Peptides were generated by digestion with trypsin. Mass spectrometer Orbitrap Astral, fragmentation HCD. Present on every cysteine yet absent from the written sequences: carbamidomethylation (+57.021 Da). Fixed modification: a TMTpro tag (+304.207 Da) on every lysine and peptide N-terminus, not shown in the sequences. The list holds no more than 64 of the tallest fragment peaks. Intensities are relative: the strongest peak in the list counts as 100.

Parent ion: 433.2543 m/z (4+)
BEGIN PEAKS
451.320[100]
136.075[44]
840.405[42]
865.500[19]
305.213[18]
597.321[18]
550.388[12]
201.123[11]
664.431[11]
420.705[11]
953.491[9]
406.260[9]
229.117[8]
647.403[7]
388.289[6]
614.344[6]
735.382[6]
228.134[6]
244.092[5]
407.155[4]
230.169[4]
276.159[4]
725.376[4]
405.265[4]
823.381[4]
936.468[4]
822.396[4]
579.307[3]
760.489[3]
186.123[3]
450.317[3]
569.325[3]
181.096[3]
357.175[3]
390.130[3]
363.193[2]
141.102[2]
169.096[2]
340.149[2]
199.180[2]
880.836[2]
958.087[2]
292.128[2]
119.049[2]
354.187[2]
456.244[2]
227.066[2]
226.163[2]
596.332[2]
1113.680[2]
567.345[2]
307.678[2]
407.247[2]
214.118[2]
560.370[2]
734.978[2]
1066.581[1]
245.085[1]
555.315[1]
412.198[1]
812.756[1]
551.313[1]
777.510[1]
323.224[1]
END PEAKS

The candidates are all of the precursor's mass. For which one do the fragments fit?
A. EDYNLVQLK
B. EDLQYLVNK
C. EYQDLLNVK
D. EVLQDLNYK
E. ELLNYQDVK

Option C. Ion matches (b and y): 2 for A, 6 for B, 11 for C, 2 for D and 3 for E.

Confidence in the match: very strong, 99%
Labelled peaks:
  136.075 Imm-Y
  186.123 int NV-28
  201.123 int DL-28
  214.118 int NV
  226.163 y1^2
  228.134 int LN
  229.117 int DL
  244.092 int QD
  292.128 int YQ
  305.213 tag ion
  357.175 int QDL
  406.260 a1
  407.155 int YQD
  451.320 y1
  456.244 int DLLN
  550.388 y2
  567.345 y7^2
  569.325 a2
  579.307 b2-18
  597.321 b2
  647.403 y3-17
  664.431 y3
  725.376 b3
  760.489 y4-17
  777.510 y4
  822.396 b4-18
  823.381 b4-17
  840.405 b4
  865.500 p^2
  936.468 b5-17
  953.491 b5
  1066.581 b6